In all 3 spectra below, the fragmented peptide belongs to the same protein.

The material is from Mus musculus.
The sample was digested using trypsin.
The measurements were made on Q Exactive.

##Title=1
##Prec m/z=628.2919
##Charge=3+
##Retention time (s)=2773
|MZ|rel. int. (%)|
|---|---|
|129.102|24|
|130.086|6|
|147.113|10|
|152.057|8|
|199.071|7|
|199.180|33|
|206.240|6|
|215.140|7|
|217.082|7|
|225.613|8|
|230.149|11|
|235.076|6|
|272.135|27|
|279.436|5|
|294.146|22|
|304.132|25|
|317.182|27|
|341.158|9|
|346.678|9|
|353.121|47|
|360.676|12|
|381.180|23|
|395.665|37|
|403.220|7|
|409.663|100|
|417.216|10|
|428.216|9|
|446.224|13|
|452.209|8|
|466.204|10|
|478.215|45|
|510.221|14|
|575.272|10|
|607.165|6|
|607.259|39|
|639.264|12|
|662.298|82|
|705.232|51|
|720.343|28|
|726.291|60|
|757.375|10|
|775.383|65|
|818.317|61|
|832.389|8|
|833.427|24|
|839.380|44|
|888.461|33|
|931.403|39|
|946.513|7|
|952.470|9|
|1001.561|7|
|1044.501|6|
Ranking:
#1 RDS[+79.9663]HELLLLSEESM[+15.9949]K, 99%
Identified fragments: 409.663 [b6++], 662.298 [y6-CH4SO], 775.383 [y7-CH4SO], 818.317 [b6], 726.291 [y6], 705.232 [b5], 353.121 [b5++], 478.215 [b4-H3PO4], 839.380 [y7], 931.403 [b7], 607.259 [b5-H3PO4], 888.461 [y8-CH4SO], 720.343 [b6-H3PO4], 317.182 [y3-CH4SO], 272.135 [b2], 304.132 [b5-H3PO4++], 833.427 [b7-H3PO4], 129.102 [y1-H2O], 381.180 [y3], 294.146 [y2], 510.221 [y4], 446.224 [y4-CH4SO], 360.676 [b6-H3PO4++], 639.264 [y5], 230.149 [y2-CH4SO], 466.204 [b7++], 417.216 [b7-H3PO4++], 757.375 [y13-H3PO4++], 147.113 [y1], 952.470 [y8], 341.158 [b3-H3PO4], 946.513 [b8-H3PO4], 217.082 [int SE], 199.071 [int SE-H2O], 130.086 [y1-NH3], 235.076 [int SM[+15.9949]]

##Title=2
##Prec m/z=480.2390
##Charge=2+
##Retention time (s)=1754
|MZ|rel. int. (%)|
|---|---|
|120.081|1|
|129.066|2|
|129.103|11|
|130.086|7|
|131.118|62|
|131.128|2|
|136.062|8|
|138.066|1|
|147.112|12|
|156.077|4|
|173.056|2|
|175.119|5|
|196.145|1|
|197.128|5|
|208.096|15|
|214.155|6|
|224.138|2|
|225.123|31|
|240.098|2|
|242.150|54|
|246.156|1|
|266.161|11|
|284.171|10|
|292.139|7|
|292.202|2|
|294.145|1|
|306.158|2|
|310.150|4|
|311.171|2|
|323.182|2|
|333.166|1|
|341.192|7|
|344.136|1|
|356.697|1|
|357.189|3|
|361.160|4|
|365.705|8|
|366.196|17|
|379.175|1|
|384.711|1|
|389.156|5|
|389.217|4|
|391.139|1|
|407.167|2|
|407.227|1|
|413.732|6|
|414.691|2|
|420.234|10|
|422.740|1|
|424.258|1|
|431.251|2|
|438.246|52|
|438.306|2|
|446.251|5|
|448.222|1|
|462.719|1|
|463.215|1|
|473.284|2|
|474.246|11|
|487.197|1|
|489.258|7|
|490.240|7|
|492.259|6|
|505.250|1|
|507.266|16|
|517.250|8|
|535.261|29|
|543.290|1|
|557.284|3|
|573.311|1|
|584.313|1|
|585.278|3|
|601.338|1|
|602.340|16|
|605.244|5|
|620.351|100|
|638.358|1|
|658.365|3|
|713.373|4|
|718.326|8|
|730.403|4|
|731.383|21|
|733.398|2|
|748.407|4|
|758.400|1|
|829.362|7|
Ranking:
#1 LQLS[+79.9663]PGHK, 99%
Identified fragments: 620.351 [y6-H3PO4], 242.150 [b2], 438.246 [y4], 225.123 [b2-NH3], 507.266 [y5-H3PO4], 147.112 [y1], 266.161 [y2-H2O], 129.103 [y1-H2O], 420.234 [y4-H2O], 284.171 [y2], 718.326 [y6], 292.139 [int PGH], 130.086 [y1-NH3], 341.192 [y3], 829.362 [y7-NH3], 214.155 [a2], 605.244 [y5], 748.407 [y7-H3PO4], 431.251 [precursor-H3PO4++], 414.691 [y7-H2O++], 323.182 [y3-H2O], 224.138 [b2-H2O], 424.258 [b4-H3PO4]

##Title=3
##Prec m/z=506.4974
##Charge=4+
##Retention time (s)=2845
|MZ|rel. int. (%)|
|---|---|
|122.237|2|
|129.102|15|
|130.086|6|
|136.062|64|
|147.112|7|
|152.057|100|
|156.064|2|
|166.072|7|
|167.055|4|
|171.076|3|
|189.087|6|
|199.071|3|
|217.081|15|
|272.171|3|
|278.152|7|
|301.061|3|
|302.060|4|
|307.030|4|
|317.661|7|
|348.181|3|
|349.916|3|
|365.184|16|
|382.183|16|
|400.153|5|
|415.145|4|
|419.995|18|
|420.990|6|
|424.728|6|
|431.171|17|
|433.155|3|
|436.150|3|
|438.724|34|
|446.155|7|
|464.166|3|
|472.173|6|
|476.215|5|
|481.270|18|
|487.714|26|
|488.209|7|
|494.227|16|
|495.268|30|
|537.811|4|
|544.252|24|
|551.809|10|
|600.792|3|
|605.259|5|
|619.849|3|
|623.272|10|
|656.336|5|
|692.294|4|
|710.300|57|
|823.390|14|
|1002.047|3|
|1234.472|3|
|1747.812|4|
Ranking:
#1 RRDS[+79.9663]HELLLLSEESMK, 99%
Identified fragments: 710.300 [y6], 438.724 [b7-H3PO4++], 495.268 [b8-H3PO4++], 487.714 [b7++], 544.252 [b8++], 431.171 [b6++], 365.184 [y3], 494.227 [y4], 382.183 [b6-H3PO4++], 217.081 [int SE], 129.102 [y1-H2O], 823.390 [y7], 551.809 [b9-H3PO4++], 623.272 [y5], 147.112 [y1], 278.152 [y2], 317.661 [b5-H3PO4++], 189.087 [int SE-CO], 130.086 [y1-NH3], 605.259 [y5-H2O], 476.215 [y4-H2O], 692.294 [y6-H2O], 433.155 [int SEES], 199.071 [int SE-H2O], 600.792 [b9++]

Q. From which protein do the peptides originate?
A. Neutrophil cytosol factor 2 (Ncf2, O70145).

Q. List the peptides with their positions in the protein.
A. LQLSPGHK (329-336), RRDSHELLLLSEESMK (395-410), RDSHELLLLSEESMK (396-410).

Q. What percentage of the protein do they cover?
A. 24 of 525 residues (5%).